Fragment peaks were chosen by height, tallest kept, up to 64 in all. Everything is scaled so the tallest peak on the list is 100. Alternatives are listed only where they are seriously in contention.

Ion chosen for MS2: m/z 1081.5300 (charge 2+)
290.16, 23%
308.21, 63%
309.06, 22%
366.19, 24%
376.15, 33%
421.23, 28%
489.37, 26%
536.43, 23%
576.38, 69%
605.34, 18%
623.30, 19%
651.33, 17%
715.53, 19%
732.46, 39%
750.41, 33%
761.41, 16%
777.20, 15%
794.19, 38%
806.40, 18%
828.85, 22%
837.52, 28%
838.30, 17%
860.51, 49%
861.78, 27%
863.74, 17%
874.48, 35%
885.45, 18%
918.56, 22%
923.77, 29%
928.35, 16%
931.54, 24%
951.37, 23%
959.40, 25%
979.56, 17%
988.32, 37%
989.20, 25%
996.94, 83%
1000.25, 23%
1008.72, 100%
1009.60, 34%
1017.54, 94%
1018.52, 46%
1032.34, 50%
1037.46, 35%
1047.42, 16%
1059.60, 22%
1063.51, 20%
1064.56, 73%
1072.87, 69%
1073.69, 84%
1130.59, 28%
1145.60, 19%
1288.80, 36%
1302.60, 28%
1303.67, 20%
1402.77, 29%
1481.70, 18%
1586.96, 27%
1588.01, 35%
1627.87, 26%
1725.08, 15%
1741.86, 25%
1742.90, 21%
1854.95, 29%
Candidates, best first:
* AVHLDSHNGGAAGDKGVSINDK | high, 99%
Mods: none | Chemical formula: C89H144N30O33 | Calculated mass: 2161.0512 Da | Intensity explained: 52% | Precursor neutral mass: 2161.045 Da | Order taken from the database: A1-V2, G13-D14, G16-V17, N20-D21
Fragment ions:
290.16	b(3)-H2O
308.21	b(3)
376.15	y(3)
421.23	b(4)
489.37	y(4)
536.43	b(5)
576.38	y(5)
605.34	b(6)-H2O
623.30	b(6)
732.46	y(7)
761.41	y(16)-H2O++
794.19	b(17)++
837.52	b(18)++
860.51	y(8)
874.48	b(8)
931.54	b(9)
988.32	b(10)
989.20	b(10) M+1
996.94	y(20)++
1008.72	b(21)++
1059.60	b(11)
1072.87	precursor-H2O++
1130.59	b(12)
1288.80	y(14)
1302.60	b(14)
1303.67	b(14) M+1
1402.77	y(15)
1741.86	y(18)
1742.90	y(18) M+1
1854.95	y(19)

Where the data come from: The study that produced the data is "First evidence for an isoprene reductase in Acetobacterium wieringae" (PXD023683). Conditions of this sample: organism: enrichment culture (Acetobacterium wieringae and Comamonas sp.); material: cells; medium: H2/bicarbonate minimal medium; treatment: no isoprene; time: 10 days. enzyme=trypsin. Acquisition details: instrument Orbitrap Fusion Lumos, fragmentation HCD. Fragment m/z values are accurate only to about 0.5.